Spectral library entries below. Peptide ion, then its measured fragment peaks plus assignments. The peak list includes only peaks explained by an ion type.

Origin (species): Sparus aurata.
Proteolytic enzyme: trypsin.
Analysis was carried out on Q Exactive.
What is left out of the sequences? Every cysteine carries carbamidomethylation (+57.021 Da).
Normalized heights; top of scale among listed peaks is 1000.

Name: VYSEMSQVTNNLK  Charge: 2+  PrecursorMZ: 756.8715
(129.102,646) <y1-H2O>
(130.086,202) <y1-NH3>
(136.075,1000) <immonium Y>
(147.112,366) <y1>
(235.143,576) <a2>
(260.196,146) <y2>
(263.138,219) <b2>
(348.120,110) <internal-SEM>
(589.328,215) <y5>
(688.398,120) <y6>
(903.486,263) <y8>
(1250.599,231) <y11>
P(correct): 99%

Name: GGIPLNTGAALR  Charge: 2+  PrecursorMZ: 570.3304
(86.096,1000) <immonium L/I>
(87.055,55) <a2>
(112.086,26) <immonium R-NH3>
(159.075,22) <internal-TG>
(175.118,120) <y1>
(183.148,366) <internal-IP-CO>
(200.138,191) <a3>
(211.143,222) <internal-IP>
(228.133,101) <b3>
(325.184,100) <b4>
(359.239,19) <y3>
(426.232,25) <internal-PLNT>
(430.274,25) <y4>
(447.759,54) <y9-H2O++>
(448.251,86) <y9-NH3++>
(456.763,393) <y9++>
(487.295,128) <y5>
(588.342,119) <y6>
(684.374,29) <y7-H2O>
(685.357,37) <y7-NH3>
(702.384,424) <y7>
(815.467,168) <y8>
(912.519,321) <y9>
P(correct): 99%

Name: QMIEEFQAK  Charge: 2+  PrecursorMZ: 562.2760
(84.044,149) <immonium E-H2O>
(84.081,151) <immonium K-NH3>
(86.096,1000) <immonium L/I>
(101.071,166) <a1>
(102.055,87) <immonium E>
(104.053,57) <immonium M>
(120.080,207) <immonium F>
(129.101,179) <y1-H2O>
(130.085,101) <y1-NH3>
(147.112,185) <y1>
(200.138,36) <y2-H2O>
(201.122,49) <y2-NH3>
(215.137,59) <internal-IE-CO>
(218.148,167) <y2>
(232.110,115) <a2>
(242.094,128) <b2-H2O>
(243.078,40) <b2-NH3>
(243.132,85) <internal-IE>
(259.091,51) <internal-EE>
(260.105,56) <b2>
(276.132,67) <internal-FQ>
(328.196,36) <y3-H2O>
(346.206,64) <y3>
(355.177,34) <b3-H2O>
(356.161,44) <b3-NH3>
(372.174,35) <internal-IEE>
(405.174,30) <internal-EFQ>
(484.217,30) <b4-H2O>
(493.273,124) <y4>
(553.267,244) <parent-H2O++>
(613.260,84) <b5-H2O>
(622.315,121) <y5>
(733.345,79) <y6-H2O>
(751.356,232) <y6>
(760.327,49) <b6-H2O>
(864.439,161) <y7>
(888.383,45) <b7-H2O>
P(correct): 99%